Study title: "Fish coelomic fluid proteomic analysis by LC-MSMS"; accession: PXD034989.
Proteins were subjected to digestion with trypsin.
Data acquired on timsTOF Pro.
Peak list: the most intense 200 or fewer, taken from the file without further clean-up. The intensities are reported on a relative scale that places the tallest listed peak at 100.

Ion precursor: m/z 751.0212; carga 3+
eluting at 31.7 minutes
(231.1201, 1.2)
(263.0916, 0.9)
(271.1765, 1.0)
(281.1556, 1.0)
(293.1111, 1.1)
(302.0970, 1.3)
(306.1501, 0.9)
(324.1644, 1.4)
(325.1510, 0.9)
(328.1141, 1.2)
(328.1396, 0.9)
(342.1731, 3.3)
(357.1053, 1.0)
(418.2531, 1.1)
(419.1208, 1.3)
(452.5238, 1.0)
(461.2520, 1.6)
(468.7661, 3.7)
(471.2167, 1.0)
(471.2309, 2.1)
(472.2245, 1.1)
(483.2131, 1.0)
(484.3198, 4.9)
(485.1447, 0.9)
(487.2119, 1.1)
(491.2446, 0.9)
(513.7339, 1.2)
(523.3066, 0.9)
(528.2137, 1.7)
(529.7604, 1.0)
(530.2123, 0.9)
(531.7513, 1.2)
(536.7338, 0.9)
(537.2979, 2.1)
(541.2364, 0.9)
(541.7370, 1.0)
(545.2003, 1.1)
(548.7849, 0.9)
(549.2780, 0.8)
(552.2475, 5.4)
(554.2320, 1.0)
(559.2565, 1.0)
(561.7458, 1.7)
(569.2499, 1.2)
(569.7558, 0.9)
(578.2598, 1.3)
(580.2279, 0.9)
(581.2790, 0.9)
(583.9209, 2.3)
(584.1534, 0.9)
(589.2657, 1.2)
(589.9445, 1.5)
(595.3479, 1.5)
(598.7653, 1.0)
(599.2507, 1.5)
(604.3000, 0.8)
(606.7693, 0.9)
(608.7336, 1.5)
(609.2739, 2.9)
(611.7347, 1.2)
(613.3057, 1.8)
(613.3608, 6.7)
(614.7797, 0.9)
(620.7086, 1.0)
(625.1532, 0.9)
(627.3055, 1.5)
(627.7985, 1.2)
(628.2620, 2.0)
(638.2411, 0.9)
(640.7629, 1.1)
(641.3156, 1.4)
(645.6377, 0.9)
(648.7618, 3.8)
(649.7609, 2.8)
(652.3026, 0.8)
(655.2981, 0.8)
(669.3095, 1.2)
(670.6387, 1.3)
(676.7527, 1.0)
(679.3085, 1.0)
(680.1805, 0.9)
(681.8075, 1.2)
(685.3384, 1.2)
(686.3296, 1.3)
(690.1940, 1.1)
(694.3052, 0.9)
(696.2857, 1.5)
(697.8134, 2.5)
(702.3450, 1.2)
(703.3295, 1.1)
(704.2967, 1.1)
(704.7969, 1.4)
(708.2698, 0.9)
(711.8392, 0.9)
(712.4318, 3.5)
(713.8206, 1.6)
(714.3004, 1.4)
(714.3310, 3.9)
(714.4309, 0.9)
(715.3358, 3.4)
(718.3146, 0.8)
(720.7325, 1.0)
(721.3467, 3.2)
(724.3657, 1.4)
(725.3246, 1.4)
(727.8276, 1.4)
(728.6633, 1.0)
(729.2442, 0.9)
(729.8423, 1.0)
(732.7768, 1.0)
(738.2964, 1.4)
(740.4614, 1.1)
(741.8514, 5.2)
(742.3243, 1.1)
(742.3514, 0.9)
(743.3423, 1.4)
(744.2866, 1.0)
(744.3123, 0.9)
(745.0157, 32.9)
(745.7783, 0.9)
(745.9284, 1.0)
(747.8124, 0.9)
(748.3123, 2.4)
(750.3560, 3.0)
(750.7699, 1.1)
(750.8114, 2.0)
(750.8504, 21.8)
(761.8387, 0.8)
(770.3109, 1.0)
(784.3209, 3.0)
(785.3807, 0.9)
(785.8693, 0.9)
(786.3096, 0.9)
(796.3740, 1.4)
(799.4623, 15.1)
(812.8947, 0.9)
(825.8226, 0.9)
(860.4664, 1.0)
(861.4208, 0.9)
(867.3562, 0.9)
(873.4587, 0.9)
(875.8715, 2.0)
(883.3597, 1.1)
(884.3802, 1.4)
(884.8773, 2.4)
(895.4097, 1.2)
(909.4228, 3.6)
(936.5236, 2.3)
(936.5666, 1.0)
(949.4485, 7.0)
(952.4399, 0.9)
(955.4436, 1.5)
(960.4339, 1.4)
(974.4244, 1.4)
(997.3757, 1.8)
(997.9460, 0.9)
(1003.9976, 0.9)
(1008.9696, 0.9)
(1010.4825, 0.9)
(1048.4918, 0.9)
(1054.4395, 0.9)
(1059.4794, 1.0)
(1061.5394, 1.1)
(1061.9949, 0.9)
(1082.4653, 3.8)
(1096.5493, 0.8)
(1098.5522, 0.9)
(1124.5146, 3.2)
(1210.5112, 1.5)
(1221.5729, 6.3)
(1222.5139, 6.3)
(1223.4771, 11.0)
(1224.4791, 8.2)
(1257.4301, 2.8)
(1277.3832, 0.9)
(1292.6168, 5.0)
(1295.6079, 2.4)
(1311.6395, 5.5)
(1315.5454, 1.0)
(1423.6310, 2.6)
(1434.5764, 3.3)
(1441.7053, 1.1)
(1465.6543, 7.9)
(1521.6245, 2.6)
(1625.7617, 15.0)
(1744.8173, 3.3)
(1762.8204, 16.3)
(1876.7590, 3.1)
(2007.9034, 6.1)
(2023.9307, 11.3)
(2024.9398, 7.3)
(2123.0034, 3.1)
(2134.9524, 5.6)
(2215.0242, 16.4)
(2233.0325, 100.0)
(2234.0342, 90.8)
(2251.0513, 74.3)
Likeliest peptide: QVNFHGQESQC[+57.0215]HSVEPVLR (99%)
PTMs: carbamidomethylation on C11; Monoisotopic mass: 2250.0600 Da; Explained intensity: 33%; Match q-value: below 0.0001; Source protein: Vitellogenin-1-like (LOC116055247, A0A8D0DBR7); Neutral mass: 2250.042 Da
Peak identities:
- 271.1765: y2-NH3
- 324.1644: b3-H2O
- 325.1510: b3-NH3
- 342.1731: b3
- 468.7661: y8++
- 471.2309: b4-H2O
- 484.3198: y4
- 548.7849: y9++
- 569.2499: b10-H2O++
- 569.7558: b10-H2O++ iso1
- 578.2598: b10++
- 595.3479: y5-H2O
- 604.3000: y10-NH3++
- 609.2739: b5-NH3
- 613.3608: y5
- 711.8392: y12-H2O++
- 712.4318: y6
- 745.0157: precursor-H2O+++
- 770.3109: b13++
- 799.4623: y7
- 875.8715: b15-NH3++
- 884.3802: b15++
- 884.8773: b15++ iso1
- 936.5236: y8
- 955.4436: y16++
- 1061.9949: y18++
- 1096.5493: y9
- 1311.6395: y11
- 1315.5454: b11
- 1434.5764: b12-H2O
- 1521.6245: b13-H2O
- 1625.7617: y14
- 1744.8173: y15-H2O
- 1762.8204: y15
- 2023.9307: y17
- 2024.9398: y17 iso1
- 2123.0034: y18
- 2251.0513: precursor